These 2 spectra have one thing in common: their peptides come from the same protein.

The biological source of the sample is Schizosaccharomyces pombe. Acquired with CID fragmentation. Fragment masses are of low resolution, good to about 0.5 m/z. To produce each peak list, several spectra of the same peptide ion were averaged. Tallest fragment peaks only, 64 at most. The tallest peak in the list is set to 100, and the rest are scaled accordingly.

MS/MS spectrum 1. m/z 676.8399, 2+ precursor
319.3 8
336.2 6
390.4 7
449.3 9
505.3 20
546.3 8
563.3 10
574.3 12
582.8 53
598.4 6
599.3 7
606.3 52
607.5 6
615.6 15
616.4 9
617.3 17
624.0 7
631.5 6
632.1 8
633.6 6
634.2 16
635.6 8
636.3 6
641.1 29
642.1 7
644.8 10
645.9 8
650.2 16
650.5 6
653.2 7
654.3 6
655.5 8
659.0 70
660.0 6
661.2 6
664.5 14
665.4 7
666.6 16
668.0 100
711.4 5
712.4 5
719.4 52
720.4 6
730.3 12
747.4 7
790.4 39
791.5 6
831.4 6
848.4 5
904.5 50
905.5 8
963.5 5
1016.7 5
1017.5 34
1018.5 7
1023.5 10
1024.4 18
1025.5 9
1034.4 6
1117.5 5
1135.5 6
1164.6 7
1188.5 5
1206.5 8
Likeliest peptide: STM[Oxidation]LNALTDATAK (0.99)
Peak identities: 319.3 -> y3+, 336.2 -> b3+, 449.3 -> b4+, 505.3 -> y5+, 546.3 -> b5-NH3+, 563.3 -> b5+, 582.8 -> y11++, 606.3 -> y6+, 617.3 -> b6-NH3+, 634.2 -> b6+, 668.0 -> prec-H2O++, 719.4 -> y7+, 720.4 -> y7+ M+1, 730.3 -> b7-NH3+, 747.4 -> b7+, 790.4 -> y8+, 791.5 -> y8+ M+1, 831.4 -> b8-NH3+, 848.4 -> b8+, 904.5 -> y9+, 905.5 -> y9+ M+1, 963.5 -> b9+, 1017.5 -> y10+, 1018.5 -> y10+ M+1, 1034.4 -> b10+, 1117.5 -> b11-H2O+, 1135.5 -> b11+, 1164.6 -> y11+, 1188.5 -> b12-H2O+, 1206.5 -> b12+

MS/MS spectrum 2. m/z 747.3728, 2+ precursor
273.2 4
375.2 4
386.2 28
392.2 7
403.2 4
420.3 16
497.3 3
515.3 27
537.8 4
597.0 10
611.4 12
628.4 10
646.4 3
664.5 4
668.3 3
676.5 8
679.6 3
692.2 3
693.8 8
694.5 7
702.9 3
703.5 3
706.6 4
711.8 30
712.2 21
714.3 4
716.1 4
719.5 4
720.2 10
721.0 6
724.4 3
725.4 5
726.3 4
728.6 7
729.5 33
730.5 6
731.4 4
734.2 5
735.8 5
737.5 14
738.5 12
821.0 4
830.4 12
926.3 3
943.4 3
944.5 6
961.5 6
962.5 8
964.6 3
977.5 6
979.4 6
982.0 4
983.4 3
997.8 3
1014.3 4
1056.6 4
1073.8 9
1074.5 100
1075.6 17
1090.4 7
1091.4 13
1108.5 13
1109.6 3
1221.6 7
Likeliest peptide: TGNFPFTTIEPNR (0.99)
Peak identities: 273.2 -> b3+, 386.2 -> y3+, 392.2 -> a4+, 403.2 -> b4-NH3+, 420.3 -> b4+, 497.3 -> y4-H2O+, 515.3 -> y4+, 537.8 -> y9++, 611.4 -> y10++ or y5-NH3+, 628.4 -> y5+, 646.4 -> b6-H2O+, 729.5 -> y6+, 730.5 -> y6+ M+1, 830.4 -> y7+, 961.5 -> b9-H2O+, 962.5 -> b9-NH3+, 977.5 -> y8+, 979.4 -> b9+, 1056.6 -> y9-H2O+, 1074.5 -> y9+, 1075.6 -> y9+ M+1, 1108.5 -> b10+, 1109.6 -> b10+ M+1, 1221.6 -> y10+

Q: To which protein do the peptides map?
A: Uncharacterized GTP-binding protein C428.15 (SPBC428.15, O94362).

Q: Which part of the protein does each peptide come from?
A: STMLNALTDATAK (18-30), TGNFPFTTIEPNR (31-43).

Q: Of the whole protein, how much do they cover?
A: They cover 26 of 409 residues (6%).